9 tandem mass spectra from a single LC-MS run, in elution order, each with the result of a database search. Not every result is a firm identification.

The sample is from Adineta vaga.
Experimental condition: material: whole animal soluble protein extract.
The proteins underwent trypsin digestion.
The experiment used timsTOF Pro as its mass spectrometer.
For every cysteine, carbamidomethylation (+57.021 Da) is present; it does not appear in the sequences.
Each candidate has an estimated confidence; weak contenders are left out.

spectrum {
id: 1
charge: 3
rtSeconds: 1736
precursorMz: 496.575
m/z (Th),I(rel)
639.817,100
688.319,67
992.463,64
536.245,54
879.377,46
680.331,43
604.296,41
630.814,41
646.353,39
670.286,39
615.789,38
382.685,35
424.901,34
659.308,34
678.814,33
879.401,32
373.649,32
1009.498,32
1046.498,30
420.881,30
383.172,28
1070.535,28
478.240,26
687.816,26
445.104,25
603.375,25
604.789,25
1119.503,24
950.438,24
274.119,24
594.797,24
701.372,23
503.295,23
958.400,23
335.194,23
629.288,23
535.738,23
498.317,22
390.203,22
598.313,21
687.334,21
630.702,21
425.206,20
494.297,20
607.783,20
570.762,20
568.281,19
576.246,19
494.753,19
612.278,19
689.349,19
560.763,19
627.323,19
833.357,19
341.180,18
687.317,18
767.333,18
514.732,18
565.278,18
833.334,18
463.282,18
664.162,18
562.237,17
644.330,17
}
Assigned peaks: -
Likeliest peptide: unassigned

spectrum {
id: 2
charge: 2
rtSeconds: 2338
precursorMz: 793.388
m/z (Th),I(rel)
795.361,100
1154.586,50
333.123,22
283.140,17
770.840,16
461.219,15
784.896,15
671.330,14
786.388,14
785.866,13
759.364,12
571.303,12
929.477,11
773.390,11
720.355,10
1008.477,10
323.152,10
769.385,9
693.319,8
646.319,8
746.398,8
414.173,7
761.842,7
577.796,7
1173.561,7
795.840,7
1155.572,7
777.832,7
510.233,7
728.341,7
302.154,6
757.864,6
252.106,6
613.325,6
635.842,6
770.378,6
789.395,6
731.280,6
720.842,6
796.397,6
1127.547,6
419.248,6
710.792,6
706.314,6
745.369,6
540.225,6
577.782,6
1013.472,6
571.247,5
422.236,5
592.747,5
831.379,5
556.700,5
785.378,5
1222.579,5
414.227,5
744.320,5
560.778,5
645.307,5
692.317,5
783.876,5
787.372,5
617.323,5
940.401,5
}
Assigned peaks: -
Likeliest peptide: no confident match

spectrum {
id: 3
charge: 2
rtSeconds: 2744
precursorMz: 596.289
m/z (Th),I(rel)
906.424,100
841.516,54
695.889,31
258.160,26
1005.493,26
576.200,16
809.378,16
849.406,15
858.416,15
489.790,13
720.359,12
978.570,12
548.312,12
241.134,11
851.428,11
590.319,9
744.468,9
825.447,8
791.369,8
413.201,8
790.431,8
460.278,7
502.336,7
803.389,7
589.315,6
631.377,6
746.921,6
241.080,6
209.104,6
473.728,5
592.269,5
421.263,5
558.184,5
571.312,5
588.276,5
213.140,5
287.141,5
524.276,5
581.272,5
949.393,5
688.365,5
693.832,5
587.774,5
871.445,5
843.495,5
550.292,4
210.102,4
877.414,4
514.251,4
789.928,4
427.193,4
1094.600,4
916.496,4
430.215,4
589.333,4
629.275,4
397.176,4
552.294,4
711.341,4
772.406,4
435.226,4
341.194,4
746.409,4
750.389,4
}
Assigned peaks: y4 = 460.28 | y5 +E = 589.32 | y6 +M = 720.36 | y7 +E = 849.41 | y8 +G = 906.42 | y9 +V = 1005.49 | y5-H2O = 571.31 | a2 = 258.16 | prec-NH3++ = 587.77 | prec-NH3++ isotope = 588.28
Likeliest peptide: WVGEMEEIAK
Probability correct: 0.98
Other possibilities: none
Intensity explained: 33%; Backbone bonds with an ion: 6 of 9; Stretches of unproven order: E7-K10

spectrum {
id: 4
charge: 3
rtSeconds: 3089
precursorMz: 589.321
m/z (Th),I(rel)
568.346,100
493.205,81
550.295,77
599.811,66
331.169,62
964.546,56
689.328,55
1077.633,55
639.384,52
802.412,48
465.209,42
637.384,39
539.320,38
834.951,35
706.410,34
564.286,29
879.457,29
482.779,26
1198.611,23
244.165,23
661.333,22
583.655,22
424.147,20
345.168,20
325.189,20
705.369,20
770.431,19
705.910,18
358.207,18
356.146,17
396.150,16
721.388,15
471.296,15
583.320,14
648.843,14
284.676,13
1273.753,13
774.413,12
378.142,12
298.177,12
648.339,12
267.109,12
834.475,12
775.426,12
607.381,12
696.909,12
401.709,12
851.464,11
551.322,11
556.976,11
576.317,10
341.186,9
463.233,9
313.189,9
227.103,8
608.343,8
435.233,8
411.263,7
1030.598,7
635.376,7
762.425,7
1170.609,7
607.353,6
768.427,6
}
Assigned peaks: -
Likeliest peptide: no reliable match

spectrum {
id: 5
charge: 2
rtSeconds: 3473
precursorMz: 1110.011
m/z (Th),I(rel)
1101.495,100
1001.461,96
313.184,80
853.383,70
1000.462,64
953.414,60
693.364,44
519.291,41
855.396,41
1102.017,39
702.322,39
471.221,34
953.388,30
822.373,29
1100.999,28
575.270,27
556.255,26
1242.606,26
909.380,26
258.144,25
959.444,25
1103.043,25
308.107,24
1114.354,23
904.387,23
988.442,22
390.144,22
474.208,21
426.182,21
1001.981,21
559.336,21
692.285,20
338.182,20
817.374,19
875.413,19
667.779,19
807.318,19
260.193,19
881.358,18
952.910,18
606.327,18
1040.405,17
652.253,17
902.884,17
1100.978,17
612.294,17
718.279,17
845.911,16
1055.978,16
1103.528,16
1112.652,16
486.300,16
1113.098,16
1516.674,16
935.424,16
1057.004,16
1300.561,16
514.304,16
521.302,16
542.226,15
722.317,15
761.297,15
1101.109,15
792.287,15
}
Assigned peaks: -
Likeliest peptide: no peptide assigned

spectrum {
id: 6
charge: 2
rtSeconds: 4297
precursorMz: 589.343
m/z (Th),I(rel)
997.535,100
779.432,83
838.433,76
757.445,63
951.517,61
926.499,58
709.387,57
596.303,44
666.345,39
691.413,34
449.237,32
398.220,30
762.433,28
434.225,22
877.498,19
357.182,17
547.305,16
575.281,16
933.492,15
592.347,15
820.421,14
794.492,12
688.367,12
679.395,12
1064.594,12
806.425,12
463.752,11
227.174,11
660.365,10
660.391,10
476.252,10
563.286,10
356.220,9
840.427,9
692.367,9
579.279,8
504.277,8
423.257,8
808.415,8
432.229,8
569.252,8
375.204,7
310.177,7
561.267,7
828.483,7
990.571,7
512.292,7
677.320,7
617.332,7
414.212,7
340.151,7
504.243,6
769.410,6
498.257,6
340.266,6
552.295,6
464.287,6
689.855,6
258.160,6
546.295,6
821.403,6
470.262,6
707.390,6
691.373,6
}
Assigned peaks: y4 = 449.24 | y5 +F = 596.30 | y6 +I = 709.39 | y7 +E = 838.43 | y8 +I = 951.52 | y8++ = 476.25 | y9 +L = 1064.59 | b2 +LL = 227.17 | b3 +I = 340.27 | y5-NH3 = 579.28 | y6-H2O = 691.37 | y6-NH3 = 692.37 | y7-H2O = 820.42 | y7-NH3 = 821.40 | y8-H2O = 933.49 | internal LIE = 356.22
Likeliest peptide: LLIEIFSNTK
Probability correct: 0.95
Other possibilities: none
Intensity explained: 32%; Backbone bonds with an ion: 6 of 9; Stretches of unproven order: S7-K10

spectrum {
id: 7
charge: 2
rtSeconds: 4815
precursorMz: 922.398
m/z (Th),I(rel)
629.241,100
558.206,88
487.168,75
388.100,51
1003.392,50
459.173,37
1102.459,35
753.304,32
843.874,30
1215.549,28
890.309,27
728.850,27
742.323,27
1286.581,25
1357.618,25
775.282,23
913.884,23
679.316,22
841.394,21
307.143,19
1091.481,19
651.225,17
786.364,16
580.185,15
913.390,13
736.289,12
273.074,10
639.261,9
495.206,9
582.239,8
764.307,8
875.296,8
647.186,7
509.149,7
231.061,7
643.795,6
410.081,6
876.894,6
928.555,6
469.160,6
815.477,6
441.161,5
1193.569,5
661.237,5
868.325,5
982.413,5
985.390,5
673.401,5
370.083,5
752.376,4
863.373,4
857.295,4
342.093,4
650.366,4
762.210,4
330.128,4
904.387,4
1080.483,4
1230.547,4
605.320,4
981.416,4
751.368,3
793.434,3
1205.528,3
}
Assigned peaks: -
Likeliest peptide: unknown

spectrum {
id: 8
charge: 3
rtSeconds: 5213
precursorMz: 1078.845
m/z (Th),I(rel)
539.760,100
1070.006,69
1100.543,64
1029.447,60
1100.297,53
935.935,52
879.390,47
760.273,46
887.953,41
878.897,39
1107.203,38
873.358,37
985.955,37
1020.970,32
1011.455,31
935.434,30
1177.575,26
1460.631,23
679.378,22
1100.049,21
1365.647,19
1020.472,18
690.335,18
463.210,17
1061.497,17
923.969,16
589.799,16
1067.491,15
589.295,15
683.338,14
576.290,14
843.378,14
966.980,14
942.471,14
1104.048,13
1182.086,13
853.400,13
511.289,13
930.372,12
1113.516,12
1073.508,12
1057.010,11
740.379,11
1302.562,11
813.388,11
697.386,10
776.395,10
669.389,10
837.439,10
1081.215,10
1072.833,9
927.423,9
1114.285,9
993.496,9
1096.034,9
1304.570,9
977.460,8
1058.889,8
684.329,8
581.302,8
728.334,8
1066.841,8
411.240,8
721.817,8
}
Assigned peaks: -
Likeliest peptide: unidentified

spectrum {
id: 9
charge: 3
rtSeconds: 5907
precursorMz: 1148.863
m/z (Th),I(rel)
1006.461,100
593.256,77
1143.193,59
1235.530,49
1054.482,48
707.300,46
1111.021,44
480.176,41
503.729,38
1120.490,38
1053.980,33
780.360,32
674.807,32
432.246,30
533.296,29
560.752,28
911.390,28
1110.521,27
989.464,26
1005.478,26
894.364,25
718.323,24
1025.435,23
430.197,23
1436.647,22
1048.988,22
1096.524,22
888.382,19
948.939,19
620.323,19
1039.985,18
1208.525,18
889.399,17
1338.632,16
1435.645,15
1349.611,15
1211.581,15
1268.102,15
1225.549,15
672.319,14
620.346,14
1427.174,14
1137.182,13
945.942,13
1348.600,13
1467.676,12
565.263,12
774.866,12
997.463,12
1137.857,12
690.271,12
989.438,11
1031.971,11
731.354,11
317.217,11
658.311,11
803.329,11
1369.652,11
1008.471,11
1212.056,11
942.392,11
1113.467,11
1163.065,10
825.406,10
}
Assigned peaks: y11++ = 718.32 | y15++ = 948.94 | y16++ +L = 1005.48 | y17++ +S = 1048.99 | b13 = 1348.60 | b14 +S = 1435.65 | y17-H2O++ = 1039.99 | prec-NH3+++ = 1143.19 | b13 isotope = 1349.61 | b14 isotope = 1436.65
Likeliest peptide: SNSEATISSPNYPSLYPSNSECYYYIRGPK
Probability correct: 0.25
Other possibilities: none